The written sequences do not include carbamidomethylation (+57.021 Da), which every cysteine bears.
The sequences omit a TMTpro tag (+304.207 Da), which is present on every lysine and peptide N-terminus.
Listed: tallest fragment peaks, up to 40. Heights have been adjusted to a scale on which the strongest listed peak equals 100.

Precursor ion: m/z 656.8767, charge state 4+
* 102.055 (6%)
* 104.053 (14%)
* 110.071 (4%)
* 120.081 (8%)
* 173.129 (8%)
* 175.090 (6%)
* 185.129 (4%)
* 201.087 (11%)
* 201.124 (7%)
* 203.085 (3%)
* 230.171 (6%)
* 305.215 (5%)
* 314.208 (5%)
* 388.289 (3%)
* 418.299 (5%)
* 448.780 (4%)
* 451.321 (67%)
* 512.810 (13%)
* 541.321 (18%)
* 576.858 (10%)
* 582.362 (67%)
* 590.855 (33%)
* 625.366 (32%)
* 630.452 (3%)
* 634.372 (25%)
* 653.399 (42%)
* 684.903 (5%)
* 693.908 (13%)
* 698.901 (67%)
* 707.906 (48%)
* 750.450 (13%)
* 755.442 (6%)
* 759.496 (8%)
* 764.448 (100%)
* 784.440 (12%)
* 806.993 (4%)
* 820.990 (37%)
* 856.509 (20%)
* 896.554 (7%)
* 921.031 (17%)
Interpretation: LLVEHQGVSFLLAEMAMK, probability 0.99
PTMs: only the fixed ones | Elemental formula: C107[13C]14H200N24[15N]4O31S2 | Intensity explained: 90% | Observed mass: 2623.478 Da
Fragment matches:
| m/z | ion |
|---|---|
| 102.055 | imm. E |
| 104.053 | imm. M |
| 110.071 | imm. H |
| 120.081 | imm. F |
| 175.090 | MA-CO internal |
| 185.129 | LA internal |
| 201.087 | AE internal |
| 203.085 | MA internal |
| 305.215 | cleaved tag |
| 418.299 | b1 |
| 448.780 | b5²⁺ |
| 451.321 | y1 |
| 512.810 | b6²⁺ |
| 541.321 | b7²⁺ |
| 582.362 | y2 |
| 590.855 | b8²⁺ |
| 625.366 | b9-H2O²⁺ |
| 630.452 | b3 |
| 634.372 | b9²⁺ |
| 653.399 | y3 |
| 698.901 | b10-H2O²⁺ |
| 707.906 | b10²⁺ |
| 755.442 | b11-H2O²⁺ |
| 759.496 | b4 |
| 764.448 | b11²⁺ |
| 784.440 | y4 |
| 820.990 | b12²⁺ |
| 856.509 | b13²⁺ |
| 896.554 | b5 |
| 921.031 | b14²⁺ |

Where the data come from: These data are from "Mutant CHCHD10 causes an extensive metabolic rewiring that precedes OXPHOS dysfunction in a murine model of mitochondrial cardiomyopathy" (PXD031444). The sample was taken from Mus musculus. Recorded for this sample: material: heart. Digested with trypsin. Tandem mass spectra were obtained on Orbitrap Fusion Lumos by means of HCD fragmentation.